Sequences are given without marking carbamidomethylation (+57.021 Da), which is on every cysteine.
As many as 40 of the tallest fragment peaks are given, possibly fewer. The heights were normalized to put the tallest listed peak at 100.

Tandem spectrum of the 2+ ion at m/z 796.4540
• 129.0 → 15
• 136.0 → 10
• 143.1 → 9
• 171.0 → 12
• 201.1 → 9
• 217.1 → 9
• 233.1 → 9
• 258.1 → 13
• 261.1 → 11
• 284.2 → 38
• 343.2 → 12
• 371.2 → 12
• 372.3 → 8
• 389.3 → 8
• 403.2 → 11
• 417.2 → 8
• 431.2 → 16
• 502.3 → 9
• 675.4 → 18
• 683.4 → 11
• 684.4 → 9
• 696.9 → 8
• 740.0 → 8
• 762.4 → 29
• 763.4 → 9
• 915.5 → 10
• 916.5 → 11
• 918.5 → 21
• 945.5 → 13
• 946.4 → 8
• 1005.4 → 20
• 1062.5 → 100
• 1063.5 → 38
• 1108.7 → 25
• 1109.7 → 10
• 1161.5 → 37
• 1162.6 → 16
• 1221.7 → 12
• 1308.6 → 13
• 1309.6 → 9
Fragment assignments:
- y8, 945.5
- y9, 1108.7
- y10, 1221.7
- y13++, 740.0
- b2, 201.1
- b3, 258.1
- b4, 371.2
- y1-H2O, 129.0
- a4, 343.2
- immonium Y, 136.0
- y8 iso1, 946.4
- y9 iso1, 1109.7
Likeliest peptide: ISGLIYE[+14.0157]ETRGVLK
Certainty: 15%
Next best: ISGLIYEE[+14.0157]TRGVLK, 15%; ISGLIYEETR[+14.0157]GVLK, 10%

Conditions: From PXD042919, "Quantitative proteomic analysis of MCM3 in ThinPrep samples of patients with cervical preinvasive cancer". Species of origin: Homo sapiens. Experimental condition: material: cervical cytology cells (ThinPrep liquid-based sample); method: Orbitrap Fusion, DDA. Protease: trypsin. The fragment scans are low resolution (about ±0.5 m/z).